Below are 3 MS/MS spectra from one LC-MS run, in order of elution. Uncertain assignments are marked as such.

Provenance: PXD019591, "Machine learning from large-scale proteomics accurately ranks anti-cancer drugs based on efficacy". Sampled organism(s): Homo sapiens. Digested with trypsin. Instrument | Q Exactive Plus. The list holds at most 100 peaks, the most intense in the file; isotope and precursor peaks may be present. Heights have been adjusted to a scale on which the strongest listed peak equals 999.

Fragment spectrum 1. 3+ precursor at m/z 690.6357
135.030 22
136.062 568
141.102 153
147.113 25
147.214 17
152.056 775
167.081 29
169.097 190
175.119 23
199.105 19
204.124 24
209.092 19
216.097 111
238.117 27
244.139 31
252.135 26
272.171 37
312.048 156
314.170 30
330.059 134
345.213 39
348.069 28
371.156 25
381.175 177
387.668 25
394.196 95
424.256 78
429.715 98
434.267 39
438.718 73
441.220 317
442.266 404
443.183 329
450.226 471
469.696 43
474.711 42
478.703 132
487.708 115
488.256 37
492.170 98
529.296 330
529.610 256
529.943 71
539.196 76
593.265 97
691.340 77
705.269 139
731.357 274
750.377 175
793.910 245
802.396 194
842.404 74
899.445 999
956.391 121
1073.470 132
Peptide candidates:
1. RSS[+79.9663]QPS[+79.9663]PTAVPASDSPPTK | 0.80
2. RS[+79.9663]SQPS[+79.9663]PTAVPASDSPPTK | 0.15
3. RSS[+79.9663]QPSPT[+79.9663]AVPASDSPPTK | 0.05
Positional isomers that this scan does not fully resolve.
Protein: MAP7 domain-containing protein 1 (MAP7D1, Q3KQU3); Taxon: Homo sapiens
Assigned peaks for the first candidate:
899.445: y_9
450.226: y_9^2
442.266: y_4
529.296: y_5
441.220: b_4-H3PO4
731.357: y_7
802.396: y_8
169.097: internal PA
141.102: internal PA-CO
705.269: b_6-H3PO4
1073.470: b_10-H3PO4
487.708: b_9-H3PO4^2
492.170: b_8-H2O^2
424.256: y_4-H2O
539.196: b_4
345.213: y_3
244.139: b_2
147.113: y_1
371.156: internal PASD

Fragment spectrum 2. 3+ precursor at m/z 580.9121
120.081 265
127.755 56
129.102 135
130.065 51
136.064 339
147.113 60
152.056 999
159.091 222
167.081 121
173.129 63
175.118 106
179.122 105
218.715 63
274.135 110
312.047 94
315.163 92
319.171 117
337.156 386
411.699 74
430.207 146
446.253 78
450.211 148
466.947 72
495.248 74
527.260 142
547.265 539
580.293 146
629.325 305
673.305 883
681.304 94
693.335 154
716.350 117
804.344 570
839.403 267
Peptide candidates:
1. FPQGPPSQMGS[+79.9663]PMGSR | 0.99
Mass error: -0.9 ppm; Protein: Paraspeckle component 1 (PSPC1, Q8WXF1); Taxon: Homo sapiens
Assigned peaks:
673.305: y_7-H3PO4
804.344: y_8-H3PO4
547.265: y_5
337.156: y_7-H3PO4^2
839.403: b_8
120.081: immonium F
693.335: b_7-H2O
450.211: y_4
430.207: b_4
527.260: b_5
319.171: y_3
274.135: y_5^2
175.118: y_1

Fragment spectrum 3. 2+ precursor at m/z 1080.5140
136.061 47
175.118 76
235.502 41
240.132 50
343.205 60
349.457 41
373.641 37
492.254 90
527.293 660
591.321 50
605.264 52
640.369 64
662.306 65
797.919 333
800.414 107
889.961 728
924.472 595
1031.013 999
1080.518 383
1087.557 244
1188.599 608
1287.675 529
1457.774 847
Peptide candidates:
1. VDS[+79.9663]PSHGLVTSSLC[+57.0215]IPSPAR | 0.98
Mass error: +2.4 ppm; Protein: Death domain-associated protein 6 (DAXX, Q9UER7); Taxon: Homo sapiens
Assigned peaks:
1457.774: y_14
889.961: y_17^2
527.293: y_5
1188.599: y_11
924.472: y_18-H3PO4^2
1287.675: y_12
797.919: y_15^2
1087.557: y_10
800.414: y_7
492.254: internal PSHGL
175.118: y_1
640.369: y_6
343.205: y_3
605.264: b_6-H3PO4
591.321: internal PSHGLV